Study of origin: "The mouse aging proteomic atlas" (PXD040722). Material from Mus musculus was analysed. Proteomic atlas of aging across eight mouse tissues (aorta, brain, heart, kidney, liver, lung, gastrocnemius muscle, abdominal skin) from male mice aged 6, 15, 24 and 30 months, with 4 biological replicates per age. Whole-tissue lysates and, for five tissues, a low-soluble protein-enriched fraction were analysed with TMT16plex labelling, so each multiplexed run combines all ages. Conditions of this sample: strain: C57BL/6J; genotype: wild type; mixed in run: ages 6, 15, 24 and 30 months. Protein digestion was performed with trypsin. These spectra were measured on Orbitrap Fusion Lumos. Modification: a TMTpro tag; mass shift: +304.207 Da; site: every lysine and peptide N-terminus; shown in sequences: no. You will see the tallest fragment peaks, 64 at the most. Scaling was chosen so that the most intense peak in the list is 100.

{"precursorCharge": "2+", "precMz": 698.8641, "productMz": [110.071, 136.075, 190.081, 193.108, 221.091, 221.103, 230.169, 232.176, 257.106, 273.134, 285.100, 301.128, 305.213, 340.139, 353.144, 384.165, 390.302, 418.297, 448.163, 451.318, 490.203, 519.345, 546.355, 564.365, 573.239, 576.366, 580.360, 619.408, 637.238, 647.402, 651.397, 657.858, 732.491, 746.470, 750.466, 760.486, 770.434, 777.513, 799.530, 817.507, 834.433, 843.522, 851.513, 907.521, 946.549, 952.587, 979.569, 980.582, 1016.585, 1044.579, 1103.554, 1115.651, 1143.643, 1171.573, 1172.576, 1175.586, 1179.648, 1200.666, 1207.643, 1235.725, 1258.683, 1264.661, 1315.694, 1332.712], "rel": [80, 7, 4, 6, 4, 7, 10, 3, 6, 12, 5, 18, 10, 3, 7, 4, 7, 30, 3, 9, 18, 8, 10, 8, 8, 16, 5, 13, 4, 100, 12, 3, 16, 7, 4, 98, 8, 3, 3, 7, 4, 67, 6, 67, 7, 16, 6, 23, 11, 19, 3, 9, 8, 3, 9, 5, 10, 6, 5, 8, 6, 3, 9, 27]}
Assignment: LTGAIM[+15.9949]HYGN (confidence 0.99)
Mods: oxidation on M6; Chemical formula: C55[13C]7H98N14[15N]2O18S; Monoisotopic mass: 1395.7141 Da; Precursor mass error: -0.3 ppm; Share of listed intensity explained: 75%; Cleavages seen: 9 of 9; From protein: Myosin-6 (Myh6, Q02566); Location: 353-362; Organism: Mus musculus; Specificity: one end was not made by the enzyme
Annotated peaks:
  110.07 imm. H
  136.08 imm. Y
  190.08 y2
  221.09 int(YG)
  257.11 int(M[+15.9949]H-28)
  273.13 int(HY-28)
  285.10 int(M[+15.9949]H)
  301.13 int(HY)
  305.21 cleaved tag
  353.14 y3
  390.30 a1
  418.30 b1
  448.16 int(M[+15.9949]HY)
  490.20 y4
  519.35 b2
  573.24 y5-64
  576.37 b3
  619.41 a4
  637.24 y5
  647.40 b4
  732.49 a5
  760.49 b5
  843.52 b6-64
  907.52 b6
  980.58 b7-64
  1016.59 a7
  1044.58 b7
  1143.64 b8-64
  1179.65 a8
  1200.67 b9-64
  1207.64 b8
  1264.66 b9